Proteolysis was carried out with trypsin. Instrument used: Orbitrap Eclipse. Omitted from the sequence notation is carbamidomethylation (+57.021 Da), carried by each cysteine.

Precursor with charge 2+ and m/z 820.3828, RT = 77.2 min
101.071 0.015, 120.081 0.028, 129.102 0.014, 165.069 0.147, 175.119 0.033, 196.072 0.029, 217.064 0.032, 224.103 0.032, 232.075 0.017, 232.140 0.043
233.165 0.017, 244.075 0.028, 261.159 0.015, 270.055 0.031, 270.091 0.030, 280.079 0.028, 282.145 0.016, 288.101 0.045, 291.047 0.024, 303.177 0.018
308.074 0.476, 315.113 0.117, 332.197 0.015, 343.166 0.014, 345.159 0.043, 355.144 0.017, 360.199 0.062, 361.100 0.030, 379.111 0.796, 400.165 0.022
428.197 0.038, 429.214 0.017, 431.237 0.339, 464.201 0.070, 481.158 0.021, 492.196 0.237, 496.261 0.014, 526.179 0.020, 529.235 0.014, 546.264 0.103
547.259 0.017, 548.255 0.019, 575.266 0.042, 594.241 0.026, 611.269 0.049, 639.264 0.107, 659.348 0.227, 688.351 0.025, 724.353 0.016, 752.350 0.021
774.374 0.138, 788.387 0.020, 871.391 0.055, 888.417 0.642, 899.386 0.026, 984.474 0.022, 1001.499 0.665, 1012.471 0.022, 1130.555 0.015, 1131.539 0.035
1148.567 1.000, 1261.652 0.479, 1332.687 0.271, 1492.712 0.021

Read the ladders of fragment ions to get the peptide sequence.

The precursor sits at m/z 820.3828 with charge 2+, so the neutral mass is 1638.751 Da.

y ladder, starting at 19.018 for water plus a proton, read from the C-terminus:
y1 175.119: +156.101 = R
y2 232.140: +57.021 = G
y3 303.177: +71.037 = A
y4 360.199: +57.022 = G
y5 431.237: +71.038 = A
y6 546.264: +115.027 = D
y7 659.348: +113.084 = L/I
y8 774.374: +115.026 = D
y9 888.417: +114.043 = N
y10 1001.499: +113.082 = L/I
y11 1148.567: +147.068 = F
y12 1261.652: +113.085 = L/I
y13 1332.687: +71.035 = A
y14 1492.712: +160.025 = C(+57.02)
MH+ minus the last y ion: 147.05 = M(+15.99)

Beginning at a proton (1.007), read the b ions from the N-terminus:
b2 308.074: +307.067 = possibly C(+57.02) + M(+15.99) (order not shown)
b3 379.111: +71.037 = A
b4 492.196: +113.085 = L/I
b5 639.264: +147.068 = F
b6 752.350: +113.086 = L/I

The peptide that matches is M(+15.99)CALFINDLDAGAGR, with a calculated mass of 1638.749 Da. The steps do not tell L from I, so the letters chosen there are not shown by the ladders.

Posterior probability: 99%
Peak annotations: imm. F at 120.081, y1 at 175.119, internal CA at 232.075, y2 at 232.140, internal LF-CO at 233.165, b2-CH4SO at 244.075, internal LF at 261.159, a2 at 280.079, y3 at 303.177, b2 at 308.074, b3-CH4SO at 315.113, internal ALF at 332.197, internal CAL at 345.159, y4 at 360.199, b3-H2O at 361.100, b3 at 379.111, b4-CH4SO at 428.197, y5 at 431.237, a4 at 464.201, b4 at 492.196, y6-NH3 at 529.235, y6 at 546.264, b5-CH4SO at 575.266, a5 at 611.269, b5 at 639.264, y7 at 659.348, b6-CH4SO at 688.351, a6 at 724.353, b6 at 752.350, y8 at 774.374, p-CH4SO++ at 788.387, y9-NH3 at 871.391, y9 at 888.417, y10-NH3 at 984.474, y10 at 1001.499, y11-H2O at 1130.555, y11-NH3 at 1131.539, y11 at 1148.567, y12 at 1261.652, y13 at 1332.687, y14 at 1492.712